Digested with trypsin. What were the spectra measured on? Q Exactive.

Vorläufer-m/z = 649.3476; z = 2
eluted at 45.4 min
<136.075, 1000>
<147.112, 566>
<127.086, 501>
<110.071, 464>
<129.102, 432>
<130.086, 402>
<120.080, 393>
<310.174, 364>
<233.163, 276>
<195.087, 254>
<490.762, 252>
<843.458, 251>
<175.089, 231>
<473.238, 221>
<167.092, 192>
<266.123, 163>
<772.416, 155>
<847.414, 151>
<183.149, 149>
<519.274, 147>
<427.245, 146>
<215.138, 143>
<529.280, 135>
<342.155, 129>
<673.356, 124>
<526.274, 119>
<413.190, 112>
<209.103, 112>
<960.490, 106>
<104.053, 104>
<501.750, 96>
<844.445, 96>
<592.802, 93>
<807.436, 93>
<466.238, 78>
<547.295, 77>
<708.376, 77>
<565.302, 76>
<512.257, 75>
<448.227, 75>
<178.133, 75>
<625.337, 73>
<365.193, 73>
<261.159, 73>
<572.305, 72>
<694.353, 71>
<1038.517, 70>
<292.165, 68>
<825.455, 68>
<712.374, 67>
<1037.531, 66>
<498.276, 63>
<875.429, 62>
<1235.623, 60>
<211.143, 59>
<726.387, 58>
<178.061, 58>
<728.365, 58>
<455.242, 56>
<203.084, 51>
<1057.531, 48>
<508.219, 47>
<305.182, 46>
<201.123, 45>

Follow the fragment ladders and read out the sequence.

Neutral mass 1296.681 Da (precursor m/z 649.3476, 2+).

Reading from the C-terminal end, the y series starts at water plus a proton (19.018):
y1 147.112: +128.094 = K
y2 310.174: +163.062 = Y
y3 473.238: +163.064 = Y
y4 572.305: +99.067 = V
y5 673.356: +101.051 = T
y6 772.416: +99.060 = V
y7 843.458: +71.042 = A
y9 1037.531: +194.073 = perhaps G + H (order unknown)
From: last y ion; to: whole peptide (MH+); difference: 260.16 = perhaps F + L/I (order unknown)

b-ion series, N-terminus onward, starting at 1.007 (a proton):
b2 261.159: +260.152 = perhaps F + L/I (order unknown)
b4 455.242: +194.083 = perhaps G + H (order unknown)
b5 526.274: +71.032 = A
b6 625.337: +99.063 = V
b7 726.387: +101.050 = T
b8 825.455: +99.068 = V
The last b ion falls 454.22 short of MH+ minus water, which corresponds to a stretch that the mass alone does not identify

These singly charged ions give only part of the sequence: {260.152}{194.083}AVTVYYK.

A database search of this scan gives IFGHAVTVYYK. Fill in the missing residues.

IF weighs 260.152, for the gap of 260.152.
GH weighs 194.080, for the gap of 194.083.
Whole peptide: calculated 1296.687 Da, measured 1296.681.

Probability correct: 99%
Ion assignments:
- imm. Y, 136.075
- y1, 147.112
- imm. H, 110.071
- y1-H2O, 129.102
- y1-NH3, 130.086
- imm. F, 120.080
- y2, 310.174
- a2, 233.163
- internal-GH, 195.087
- y8++, 490.762
- y7, 843.458
- y3, 473.238
- internal-GH-CO, 167.092
- internal-GHA, 266.123
- y6, 772.416
- y9++, 519.274
- a4, 427.245
- internal-FGH, 342.155
- y5, 673.356
- b5, 526.274
- internal-FGHA, 413.190
- internal-HA, 209.103
- y10++, 592.802
- b8-H2O, 807.436
- b7-H2O, 708.376
- b6, 625.337
- internal-GHAV, 365.193
- b2, 261.159
- y4, 572.305
- y2-H2O, 292.165
- b8, 825.455
- y9, 1037.531
- b7, 726.387
- b4, 455.242
- internal-VT, 201.123